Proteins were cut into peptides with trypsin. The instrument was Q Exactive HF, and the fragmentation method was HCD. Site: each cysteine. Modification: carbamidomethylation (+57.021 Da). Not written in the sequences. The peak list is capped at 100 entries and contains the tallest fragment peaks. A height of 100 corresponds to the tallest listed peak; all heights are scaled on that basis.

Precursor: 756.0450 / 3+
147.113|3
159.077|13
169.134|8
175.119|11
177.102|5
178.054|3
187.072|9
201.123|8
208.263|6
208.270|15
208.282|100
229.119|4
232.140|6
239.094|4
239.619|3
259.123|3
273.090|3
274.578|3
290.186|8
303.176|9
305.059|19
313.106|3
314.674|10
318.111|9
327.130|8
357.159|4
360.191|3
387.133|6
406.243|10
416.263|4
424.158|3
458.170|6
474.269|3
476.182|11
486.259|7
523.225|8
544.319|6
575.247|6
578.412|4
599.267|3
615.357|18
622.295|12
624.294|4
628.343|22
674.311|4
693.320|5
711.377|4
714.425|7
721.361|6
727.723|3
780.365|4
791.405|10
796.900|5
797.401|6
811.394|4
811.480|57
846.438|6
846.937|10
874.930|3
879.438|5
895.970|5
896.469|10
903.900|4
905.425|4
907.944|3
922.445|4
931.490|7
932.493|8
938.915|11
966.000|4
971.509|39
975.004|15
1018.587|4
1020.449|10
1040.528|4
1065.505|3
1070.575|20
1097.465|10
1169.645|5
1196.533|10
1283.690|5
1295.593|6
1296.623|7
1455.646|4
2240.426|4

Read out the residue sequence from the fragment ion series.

From precursor m/z 756.0450 and charge 3+, the neutral mass comes to 2265.113 Da.

Reading the y ions from the C-terminus, with water plus a proton (19.018) as the start:
y1 175.119: +156.101 = R
y2 232.140: +57.021 = G
y3 303.176: +71.036 = A
y4 416.263: +113.087 = L/I
y5 544.319: +128.056 = Q
y6 615.357: +71.038 = A
y7 714.425: +99.068 = V
y8 811.480: +97.055 = P
y9 971.509: +160.029 = C(+57.02)
y10 1070.575: +99.066 = V
y11 1169.645: +99.070 = V
y12 1283.690: +114.045 = N
Intact peptide (MH+) less the final y ion: 982.43 = an unresolved gap

Stepping through the b ions from the N-terminus, beginning from a proton (1.007):
b? 187.072: +186.065 = a gap that could be W, or A + D, or E + G
b? 318.111: +131.039 = M
b? 476.182: +158.071 = a gap that could be A + S, or G + T
b? 575.247: +99.065 = V
b? 674.311: +99.064 = V
b? 1097.465: +423.154 = an unresolved gap
b? 1196.533: +99.068 = V
b? 1295.593: +99.060 = V

Given the precursor mass, the b ion at 674.311 and the y ion at 1283.690 break bonds that are 309.13 apart: an unresolved gap

That gives [186.065 Da]M[158.071 Da]VV[309.13 Da]NVVCPVAQLAGR; these steps do not settle the rest. I and L are not distinguished.

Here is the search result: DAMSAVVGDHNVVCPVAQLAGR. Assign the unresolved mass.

186.065 Da is DA, whose residues add up to 186.064.
158.071 Da is SA, whose residues add up to 158.069.
309.13 Da is GDH, whose residues add up to 309.107.
Whole peptide: calculated 2265.099 Da, measured 2265.113.

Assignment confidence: 99%
Identified fragments:
159.08 → a2
175.12 → y1
187.07 → b2
232.14 → y2
303.18 → y3
318.11 → b3
357.16 → int(VCP)
387.13 → b4-H2O
406.24 → y8++
416.26 → y4
424.16 → int(GDHN)
458.17 → b5-H2O
476.18 → b5
486.26 → y9++
544.32 → y5
575.25 → b6
615.36 → y6
674.31 → b7
714.43 → y7
796.90 → y15++
797.40 → y15++ isotope
811.48 → y8
846.44 → y16++
846.94 → y16++ isotope
895.97 → y17++
896.47 → y17++ isotope
931.49 → y18++
966.00 → y19-H2O++
971.51 → y9
975.00 → y19++
1040.53 → y20++
1070.58 → y10
1097.47 → b11
1169.65 → y11
1196.53 → b12
1283.69 → y12
1295.59 → b13
1455.65 → b14